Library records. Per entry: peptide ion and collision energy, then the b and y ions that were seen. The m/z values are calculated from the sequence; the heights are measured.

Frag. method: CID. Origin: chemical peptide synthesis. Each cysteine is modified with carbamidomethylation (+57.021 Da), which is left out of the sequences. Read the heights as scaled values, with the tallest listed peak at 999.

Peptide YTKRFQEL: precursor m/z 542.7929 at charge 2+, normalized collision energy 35
261.14 [63] <y2>,
265.12 [365] <b2>,
348.70 [16] <b5++>,
389.20 [32] <y3>,
393.21 [48] <b3>,
410.74 [856] <y6++>,
412.72 [301] <b6++>,
461.26 [967] <y7++>,
477.25 [999] <b7++>,
549.31 [206] <b4>,
692.37 [634] <y5>,
696.38 [238] <b5>,
820.47 [888] <y6>,
824.44 [714] <b6>,
921.52 [174] <y7>,
953.48 [79] <b7>

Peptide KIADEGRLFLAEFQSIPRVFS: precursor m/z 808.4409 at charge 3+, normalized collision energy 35
428.25 [105] <b4>,
572.33 [105] <b10++>,
605.34 [999] <y5>,
607.85 [158] <b11++>,
672.37 [421] <b12++>,
718.42 [368] <y6>,
745.90 [421] <b13++>,
770.42 [368] <b7>,
827.45 [263] <y14++>,
853.45 [263] <b15++>,
909.99 [894] <b16++>,
933.52 [526] <y8>,
958.52 [53] <b17++>,
998.54 [579] <y17++>,
1030.57 [53] <b9>,
1036.57 [53] <b18++>,
1056.05 [105] <y18++>,
1080.58 [210] <y9>,
1086.10 [158] <b19++>,
1091.57 [946] <y19++>,
1143.65 [53] <b10>,
1148.11 [736] <y20++>,
1209.63 [105] <y10>,
1214.69 [53] <b11>,
1343.73 [105] <b12>

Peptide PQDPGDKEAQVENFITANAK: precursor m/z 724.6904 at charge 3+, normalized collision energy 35
226.12 [40] <b2>,
332.19 [20] <y3>,
341.15 [230] <b3>,
403.23 [40] <y4>,
469.71 [20] <b9++>,
495.22 [20] <b5>,
504.28 [160] <y5>,
533.74 [30] <b10++>,
583.28 [80] <b11++>,
610.25 [110] <b6>,
617.36 [220] <y6>,
647.80 [110] <b12++>,
704.82 [110] <b13++>,
717.86 [20] <y13++>,
738.34 [20] <b7>,
764.43 [140] <y7>,
778.35 [100] <b14++>,
781.91 [110] <y14++>,
834.90 [60] <b15++>,
839.43 [20] <y15++>,
867.38 [40] <b8>,
878.47 [200] <y8>,
885.42 [40] <b16++>,
916.46 [999] <y17++>,
920.94 [30] <b17++>,
938.42 [30] <b9>,
973.98 [490] <y18++>,
977.96 [40] <b18++>,
1007.52 [200] <y9>,
1013.48 [30] <b19++>,
1038.01 [30] <y19++>,
1066.48 [30] <b10>,
1106.58 [100] <y10>,
1165.55 [20] <b11>,
1234.64 [20] <y11>,
1294.59 [20] <b12>,
1305.68 [20] <y12>

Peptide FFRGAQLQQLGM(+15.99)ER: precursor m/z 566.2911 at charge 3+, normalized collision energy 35
254.64 [10] <b4++>,
295.14 [20] <b2>,
304.16 [50] <y2>,
311.15 [60] <y5++>,
354.18 [40] <b6++>,
375.18 [110] <y6++>,
410.73 [160] <b7++>,
439.21 [110] <y7++>,
451.20 [110] <y3>,
474.76 [769] <b8++>,
495.76 [160] <y8++>,
508.22 [999] <y4>,
538.79 [500] <b9++>,
579.30 [50] <b5>,
595.33 [709] <b10++>,
621.30 [539] <y5>,
623.84 [90] <b11++>,
697.36 [100] <b12++>,
701.86 [50] <y12++>,
707.36 [200] <b6>,
749.36 [589] <y6>,
761.88 [50] <b13++>,
775.40 [320] <y13++>,
820.45 [150] <b7>,
877.42 [80] <y7>,
948.51 [110] <b8>,
1076.56 [40] <b9>

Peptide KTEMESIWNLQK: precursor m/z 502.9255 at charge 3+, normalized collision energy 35
147.11 [40] <y1>,
275.17 [60] <y2>,
310.14 [20] <b5++>,
344.69 [370] <y5++>,
353.66 [60] <b6++>,
359.19 [10] <b3>,
388.26 [70] <y3>,
401.23 [529] <y6++>,
410.20 [240] <b7++>,
444.75 [120] <y7++>,
490.23 [130] <b4>,
560.26 [60] <b9++>,
616.80 [150] <b10++>,
619.28 [100] <b5>,
639.31 [10] <y10++>,
680.83 [480] <b11++>,
688.38 [999] <y5>,
689.84 [50] <y11++>,
706.31 [260] <b6>,
801.46 [40] <y6>,
819.39 [260] <b7>,
888.49 [20] <y7>,
1005.47 [20] <b8>

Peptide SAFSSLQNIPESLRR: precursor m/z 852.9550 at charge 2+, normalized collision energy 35
306.14 [50] <b3>,
331.22 [25] <y2>,
393.18 [75] <b4>,
435.76 [150] <y7++>,
444.30 [125] <y3>,
480.21 [100] <b5>,
492.78 [50] <y8++>,
531.34 [699] <y4>,
556.81 [225] <y9++>,
593.29 [150] <b6>,
613.35 [375] <y10++>,
656.87 [200] <y11++>,
660.38 [50] <y5>,
700.39 [325] <y12++>,
721.35 [175] <b7>,
757.43 [849] <y6>,
765.90 [200] <b14++>,
773.92 [400] <y13++>,
809.44 [325] <y14++>,
835.39 [999] <b8>,
870.52 [225] <y7>,
948.48 [649] <b9>,
984.56 [200] <y8>,
1112.62 [125] <y9>,
1174.57 [100] <b11>,
1225.70 [50] <y10>,
1312.73 [25] <y11>,
1399.77 [50] <y12>,
1530.79 [749] <b14>

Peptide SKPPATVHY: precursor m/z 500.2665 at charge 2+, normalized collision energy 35
216.13 [280] <b2>,
319.14 [20] <y2>,
392.70 [809] <y7++>,
409.73 [80] <b8++>,
410.24 [30] <b4>,
418.21 [10] <y3>,
681.39 [10] <b7>,
687.35 [60] <y6>,
784.40 [999] <y7>

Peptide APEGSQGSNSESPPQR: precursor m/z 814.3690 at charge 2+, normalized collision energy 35
298.14 [20] <b3>,
400.23 [30] <y3>,
442.19 [20] <b5>,
497.28 [999] <y4>,
501.24 [10] <y9++>,
570.25 [130] <b6>,
584.32 [569] <y5>,
593.78 [10] <y11++>,
627.27 [20] <b7>,
637.29 [20] <y12++>,
665.80 [20] <y13++>,
713.36 [120] <y6>,
714.31 [70] <b8>,
730.32 [40] <y14++>,
778.85 [380] <y15++>,
800.39 [170] <y7>,
828.35 [40] <b9>,
914.43 [240] <y8>,
915.38 [120] <b10>,
1001.46 [110] <y9>,
1044.42 [180] <b11>,
1058.49 [450] <y10>,
1131.45 [270] <b12>,
1186.54 [110] <y11>,
1228.51 [10] <b13>,
1273.58 [100] <y12>,
1330.60 [180] <y13>,
1453.62 [50] <b15>,
1459.64 [80] <y14>

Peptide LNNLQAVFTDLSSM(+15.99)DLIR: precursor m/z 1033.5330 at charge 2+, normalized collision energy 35
342.18 [30] <b3>,
401.29 [40] <y3>,
455.26 [50] <b4>,
516.31 [70] <y4>,
583.32 [40] <b5>,
583.79 [20] <y10++>,
654.36 [70] <b6>,
657.32 [30] <y11++>,
663.35 [50] <y5>,
706.86 [10] <y12++>,
742.38 [20] <y13++>,
750.38 [230] <y6>,
753.43 [130] <b7>,
806.41 [30] <y14++>,
837.41 [410] <y7>,
862.95 [40] <y15++>,
900.49 [100] <b8>,
919.97 [60] <y16++>,
950.50 [180] <y8>,
976.99 [40] <y17++>,
1001.54 [320] <b9>,
1065.52 [280] <y9>,
1116.57 [90] <b10>,
1166.57 [450] <y10>,
1229.65 [90] <b11>,
1313.64 [999] <y11>,
1316.68 [80] <b12>,
1403.72 [10] <b13>,
1412.71 [320] <y12>,
1483.75 [250] <y13>,
1550.75 [20] <b14>,
1611.80 [100] <y14>,
1665.78 [10] <b15>,
1724.89 [30] <y15>,
1778.86 [10] <b16>,
1891.95 [40] <b17>

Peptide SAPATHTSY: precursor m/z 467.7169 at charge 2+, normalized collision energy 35
159.08 [20] <b2>,
182.08 [10] <y1>,
388.68 [999] <y7++>,
753.35 [20] <b8>,
776.36 [80] <y7>

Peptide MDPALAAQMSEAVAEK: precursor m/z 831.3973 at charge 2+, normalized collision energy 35
276.16 [20] <y2>,
347.19 [160] <y3>,
415.16 [30] <b4>,
446.26 [50] <y4>,
517.30 [60] <y5>,
528.25 [210] <b5>,
599.29 [260] <b6>,
646.34 [70] <y6>,
670.32 [210] <b7>,
708.36 [999] <y14++>,
733.37 [210] <y7>,
765.88 [30] <y15++>,
798.38 [150] <b8>,
864.41 [200] <y8>,
929.42 [170] <b9>,
992.47 [260] <y9>,
1016.45 [60] <b10>,
1063.51 [440] <y10>,
1134.55 [470] <y11>,
1145.50 [40] <b11>,
1216.53 [80] <b12>,
1247.63 [80] <y12>,
1315.60 [260] <b13>,
1318.67 [10] <y13>,
1386.64 [50] <b14>,
1415.72 [20] <y14>,
1515.68 [60] <b15>